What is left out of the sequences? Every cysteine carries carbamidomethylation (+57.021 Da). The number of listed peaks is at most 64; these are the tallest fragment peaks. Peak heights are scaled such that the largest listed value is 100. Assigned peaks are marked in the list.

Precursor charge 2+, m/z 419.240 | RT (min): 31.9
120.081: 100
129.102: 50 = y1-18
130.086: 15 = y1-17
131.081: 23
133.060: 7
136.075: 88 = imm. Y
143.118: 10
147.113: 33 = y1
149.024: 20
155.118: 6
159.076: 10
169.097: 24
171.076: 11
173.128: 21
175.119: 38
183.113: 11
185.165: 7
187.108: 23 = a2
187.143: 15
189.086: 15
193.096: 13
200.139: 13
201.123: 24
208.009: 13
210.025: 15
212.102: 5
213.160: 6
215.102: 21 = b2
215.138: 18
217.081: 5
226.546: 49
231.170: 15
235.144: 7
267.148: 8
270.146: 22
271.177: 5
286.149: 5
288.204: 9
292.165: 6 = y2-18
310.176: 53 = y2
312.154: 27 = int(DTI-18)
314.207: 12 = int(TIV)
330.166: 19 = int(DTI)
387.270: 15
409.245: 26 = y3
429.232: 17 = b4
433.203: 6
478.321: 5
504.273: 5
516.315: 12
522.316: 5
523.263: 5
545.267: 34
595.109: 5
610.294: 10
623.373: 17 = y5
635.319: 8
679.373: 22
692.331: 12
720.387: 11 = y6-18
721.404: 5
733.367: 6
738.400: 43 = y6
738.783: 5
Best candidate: VDTIVYK
Match confidence: 0.98
Formula: C39H64N8O12 | Calculated mass: 836.4644 Da | Matched intensity: 39% | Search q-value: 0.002 | Organism: Fervidobacterium changbaicum | Neutral mass: 836.465 Da | Peptide ends: one end was not made by the enzyme | Order not fixed by the main ion series: T3-I4

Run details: Species of origin: Fervidobacterium changbaicum. The sample: strain: CBS-1; genome: CP026721. The protein sample was treated with trypsin for digestion. The mass spectrometer was Orbitrap Exploris 480.